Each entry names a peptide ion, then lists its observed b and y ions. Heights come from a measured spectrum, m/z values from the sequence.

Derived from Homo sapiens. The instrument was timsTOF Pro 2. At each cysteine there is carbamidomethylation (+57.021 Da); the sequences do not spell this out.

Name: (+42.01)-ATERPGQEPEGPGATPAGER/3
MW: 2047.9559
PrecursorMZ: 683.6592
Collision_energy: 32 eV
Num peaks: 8
597.299 74 b5
597.773 65 b11 2+
646.299 82 b12 2+
674.810 100 b13 2+
853.416 56 y17 2+
917.938 55 y18 2+
968.461 52 y19 2+
1395.650 49 y14

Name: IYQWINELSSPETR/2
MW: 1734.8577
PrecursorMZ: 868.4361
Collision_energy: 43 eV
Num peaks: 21
276.167 41 y2
277.155 34 b2
405.209 98 y3
405.213 91 b3
502.262 29 y4
589.294 55 y5
591.293 36 b4
676.326 54 y6
704.377 73 b5
789.410 66 y7
818.420 23 b6
918.453 31 y8
947.462 23 b7
1032.496 100 y9
1060.546 19 b8
1145.580 35 y10
1147.578 29 b9
1234.610 27 b10
1331.659 19 y11
1331.663 19 b11
1460.706 24 b12

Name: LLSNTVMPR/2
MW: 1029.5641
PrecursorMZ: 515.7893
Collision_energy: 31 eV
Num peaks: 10
227.175 36 b2
272.172 26 y2
314.207 22 b3
403.212 16 y3
502.281 25 y4
529.298 11 b5
603.328 60 y5
717.371 26 y6
804.403 100 y7
917.487 26 y8

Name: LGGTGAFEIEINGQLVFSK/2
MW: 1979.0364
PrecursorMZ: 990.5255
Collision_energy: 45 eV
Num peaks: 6
480.282 68 y4
593.366 76 y5
604.309 100 b7
778.446 91 y7
1134.615 77 y10
1376.742 71 y12

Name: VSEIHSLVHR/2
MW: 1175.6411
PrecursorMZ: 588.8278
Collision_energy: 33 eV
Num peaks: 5
411.246 77 y3
566.293 84 b5
611.362 100 y5
748.421 48 y6
1077.580 60 y9

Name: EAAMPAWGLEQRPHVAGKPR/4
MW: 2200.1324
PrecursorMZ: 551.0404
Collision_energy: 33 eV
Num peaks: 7
528.325 47 y5
627.394 69 y6
637.857 100 y11 2+
722.910 78 y13 2+
815.950 50 y14 2+
851.468 91 y15 2+
899.995 57 y16 2+